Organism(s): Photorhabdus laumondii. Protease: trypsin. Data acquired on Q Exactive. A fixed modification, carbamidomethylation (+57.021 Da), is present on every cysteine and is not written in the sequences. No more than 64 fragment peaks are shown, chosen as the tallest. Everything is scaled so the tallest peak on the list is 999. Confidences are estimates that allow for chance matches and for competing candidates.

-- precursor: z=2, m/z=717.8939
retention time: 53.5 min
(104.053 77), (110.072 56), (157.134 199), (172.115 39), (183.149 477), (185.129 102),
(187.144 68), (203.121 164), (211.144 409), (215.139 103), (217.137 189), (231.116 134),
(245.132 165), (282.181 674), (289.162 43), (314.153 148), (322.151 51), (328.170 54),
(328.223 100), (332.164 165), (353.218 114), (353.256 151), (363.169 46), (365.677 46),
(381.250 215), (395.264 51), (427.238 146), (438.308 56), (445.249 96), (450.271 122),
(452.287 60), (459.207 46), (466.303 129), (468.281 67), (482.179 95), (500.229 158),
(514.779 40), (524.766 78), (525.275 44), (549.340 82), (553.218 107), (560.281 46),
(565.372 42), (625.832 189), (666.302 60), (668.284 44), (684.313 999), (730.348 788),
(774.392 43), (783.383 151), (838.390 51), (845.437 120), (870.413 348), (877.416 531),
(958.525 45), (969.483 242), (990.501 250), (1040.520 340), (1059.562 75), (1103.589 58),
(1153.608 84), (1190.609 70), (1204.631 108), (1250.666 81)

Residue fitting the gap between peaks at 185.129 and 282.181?
The peaks are 97.052 apart, matching proline (P) with residue mass 97.053.

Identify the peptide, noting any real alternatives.
ALPLAVSVPSHCAL
Probability: 0.99

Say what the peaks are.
[(110.072, "Imm-H"), (157.134, "a2"), (185.129, "b2"), (282.181, "b3"), (322.151, "int PSH"), (363.169, "y3"), (381.250, "int PLAV"), (395.264, "b4"), (438.308, "a5"), (466.303, "b5"), (468.281, "int PLAVS"), (482.179, "int PSHC"), (500.229, "y4"), (553.218, "int PSHCA"), (565.372, "b6"), (625.832, "y12^2+"), (666.302, "y6-18"), (684.313, "y6"), (783.383, "y7"), (870.413, "y8"), (969.483, "y9"), (1040.520, "y10"), (1153.608, "y11"), (1250.666, "y12")]

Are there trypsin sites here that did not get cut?
Missed sites: 0.

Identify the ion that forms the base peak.
For m/z 684.313, the assignment is y6: the last 6 residues (PSHCAL), charge 1+.

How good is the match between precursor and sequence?
Error +2.2 ppm vs. calculated m/z 717.8923.

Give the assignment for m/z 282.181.
The ion b3 accounts for m/z 282.181: the first 3 residues (ALP), charge 1+.